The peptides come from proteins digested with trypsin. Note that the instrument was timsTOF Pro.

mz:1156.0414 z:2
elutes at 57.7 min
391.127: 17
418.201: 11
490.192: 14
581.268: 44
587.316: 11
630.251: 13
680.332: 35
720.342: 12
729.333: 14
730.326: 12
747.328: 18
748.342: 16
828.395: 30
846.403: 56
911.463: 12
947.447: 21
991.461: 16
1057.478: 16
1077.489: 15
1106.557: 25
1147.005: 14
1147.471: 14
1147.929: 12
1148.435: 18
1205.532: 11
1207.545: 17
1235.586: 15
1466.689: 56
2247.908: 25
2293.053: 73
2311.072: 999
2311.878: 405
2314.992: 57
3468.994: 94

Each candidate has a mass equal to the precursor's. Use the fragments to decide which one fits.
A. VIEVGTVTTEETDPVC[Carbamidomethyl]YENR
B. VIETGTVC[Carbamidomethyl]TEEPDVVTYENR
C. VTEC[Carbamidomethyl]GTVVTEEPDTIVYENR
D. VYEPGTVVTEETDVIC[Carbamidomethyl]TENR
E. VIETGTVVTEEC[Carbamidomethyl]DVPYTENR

C. Looking at matched b and y ions, we get 2 for A, 2 for B, 12 for C, 1 for D and 1 for E.

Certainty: 99%
Fragment assignments: 418.201: y3, 490.192: b4, 581.268: y4, 630.251: b6-H2O, 680.332: y5, 729.333: b7-H2O, 747.328: b7, 828.395: b8-H2O, 846.403: b8, 911.463: y16^2, 947.447: b9, 991.461: y17^2, 1106.557: y9, 1205.532: b11, 1235.586: y10, 2311.072: precursor